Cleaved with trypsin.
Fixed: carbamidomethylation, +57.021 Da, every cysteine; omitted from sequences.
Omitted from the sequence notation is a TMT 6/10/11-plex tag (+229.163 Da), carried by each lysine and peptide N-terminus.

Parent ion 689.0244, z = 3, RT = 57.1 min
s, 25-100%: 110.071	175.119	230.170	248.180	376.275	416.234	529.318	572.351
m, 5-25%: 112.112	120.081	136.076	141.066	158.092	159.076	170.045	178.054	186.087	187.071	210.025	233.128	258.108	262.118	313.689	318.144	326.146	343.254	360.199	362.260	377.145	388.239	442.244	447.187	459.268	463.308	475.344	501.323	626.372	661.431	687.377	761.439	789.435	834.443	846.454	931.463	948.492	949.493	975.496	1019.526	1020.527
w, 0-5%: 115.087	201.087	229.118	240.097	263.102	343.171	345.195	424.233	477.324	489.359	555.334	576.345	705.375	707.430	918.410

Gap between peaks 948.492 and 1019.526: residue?
Observed 71.034, residue mass 71.037, matched to alanine (A).

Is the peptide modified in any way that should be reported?
Negative.

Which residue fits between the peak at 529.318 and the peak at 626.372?
A gap of 97.054 fits proline (P), residue mass 97.053.

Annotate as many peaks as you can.
mz,ion
175.119,y1+ +R
360.199,y3+ +GQ
459.268,y4+ +V
572.351,y5+ +L
687.377,y6+ +D
834.443,y7+ +F
948.492,y8+ +N
1019.526,y9+ +A
416.234,b2+ +GE
529.318,b3+ +L
626.372,b4+ +P
789.435,b5+ +Y
846.454,b6+ +G
975.496,b7+ +E
158.092,y1-NH3+
343.171,y3-NH3+
442.244,y4-NH3+
931.463,y8-NH3+
388.239,a2+
501.323,a3+
761.439,a5+
159.076,int GE-CO
186.087,int AN
187.071,int GE
201.087,int EA
229.118,int DL
240.097,int GEA-H2O
258.108,int GEA
262.118,int NF
263.102,int FD
318.144,int PYG
377.145,int NFD
447.187,int PYGE
120.081,imm. F
136.076,imm. Y
230.170,whole tag

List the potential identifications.
GELPYGEAANFDLVGQR
Reliability: 0.99

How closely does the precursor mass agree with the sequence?
Calculated m/z: 689.0232; error: +1.7 ppm.

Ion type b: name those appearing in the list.
b2, b3, b4, b5, b6 and b7.

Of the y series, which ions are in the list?
y1, y3, y4, y5, y6, y7, y8 and y9.

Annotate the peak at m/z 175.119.
The annotation at m/z 175.119 is y1+, which stands for the last residue (R), charge 1+.